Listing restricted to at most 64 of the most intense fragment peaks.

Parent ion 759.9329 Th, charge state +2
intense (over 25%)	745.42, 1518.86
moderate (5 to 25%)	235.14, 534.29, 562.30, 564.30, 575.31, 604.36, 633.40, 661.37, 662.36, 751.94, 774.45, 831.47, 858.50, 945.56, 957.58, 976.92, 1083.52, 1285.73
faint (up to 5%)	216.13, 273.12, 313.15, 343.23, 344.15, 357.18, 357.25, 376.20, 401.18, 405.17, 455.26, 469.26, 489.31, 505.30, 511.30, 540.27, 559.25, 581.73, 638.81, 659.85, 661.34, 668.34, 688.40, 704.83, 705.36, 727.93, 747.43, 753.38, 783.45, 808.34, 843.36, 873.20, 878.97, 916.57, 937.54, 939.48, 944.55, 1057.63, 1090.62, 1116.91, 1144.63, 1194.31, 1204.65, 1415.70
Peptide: [-17.0265]-QSILHVLGILNNSK - 99%
Explained intensity: 55%; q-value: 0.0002; Organism: Mus musculus; Observed mass: 1517.851 Da
Assignments: y5 at 575.31, y6 at 688.40, y7 at 745.42, y8 at 858.50, y9 at 957.58, y11²⁺ at 604.36, b5 at 562.30, b6 at 661.37, b7 at 774.45, b8 at 831.47, b9 at 944.55, b10 at 1057.63, b12 at 1285.73, prec at 1518.86, internal-ILNN at 455.26

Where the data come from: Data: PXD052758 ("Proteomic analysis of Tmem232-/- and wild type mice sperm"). Sample source (organism): Mus musculus. Sample details: material: sperm from caudal epididymis; time: 8 weeks old; multiplexed genotypes: Tmem232 knockout and wild type. Protein cleavage by trypsin. Instrument: timsTOF Pro. Fragments with a clear isotope pattern were recalculated as singly charged ions.